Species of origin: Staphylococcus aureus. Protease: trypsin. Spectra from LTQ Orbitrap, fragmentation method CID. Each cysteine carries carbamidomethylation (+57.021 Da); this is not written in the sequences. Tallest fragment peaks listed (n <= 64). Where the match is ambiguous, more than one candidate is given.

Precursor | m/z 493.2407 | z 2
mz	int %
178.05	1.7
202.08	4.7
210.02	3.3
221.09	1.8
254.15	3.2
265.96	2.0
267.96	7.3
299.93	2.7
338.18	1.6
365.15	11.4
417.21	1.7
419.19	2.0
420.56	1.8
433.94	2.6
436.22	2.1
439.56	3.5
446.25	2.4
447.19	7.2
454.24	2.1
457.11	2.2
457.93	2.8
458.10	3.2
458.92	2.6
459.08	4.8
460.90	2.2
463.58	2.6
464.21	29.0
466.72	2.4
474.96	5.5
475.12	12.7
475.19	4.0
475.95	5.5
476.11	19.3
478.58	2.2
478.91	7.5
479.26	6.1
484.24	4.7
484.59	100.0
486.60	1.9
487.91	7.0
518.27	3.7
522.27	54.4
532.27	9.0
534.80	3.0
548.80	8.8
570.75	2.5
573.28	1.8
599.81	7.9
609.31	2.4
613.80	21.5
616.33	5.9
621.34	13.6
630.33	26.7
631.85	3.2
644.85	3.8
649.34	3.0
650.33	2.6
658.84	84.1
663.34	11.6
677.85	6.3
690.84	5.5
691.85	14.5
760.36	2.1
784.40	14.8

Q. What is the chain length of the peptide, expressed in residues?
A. It contains 8 residues.

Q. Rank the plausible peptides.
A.
* SNYVPSYR 95%

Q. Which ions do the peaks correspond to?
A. y(4)+ 522.27, b(4)+ 464.21, y(6)+ 784.40, y(5)+ 621.34, b(3)+ 365.15, b(4)-NH3+ 447.19, b(2)+ 202.08, precursor-H2O++ 484.24, a(4)+ 436.22, y(2)+ 338.18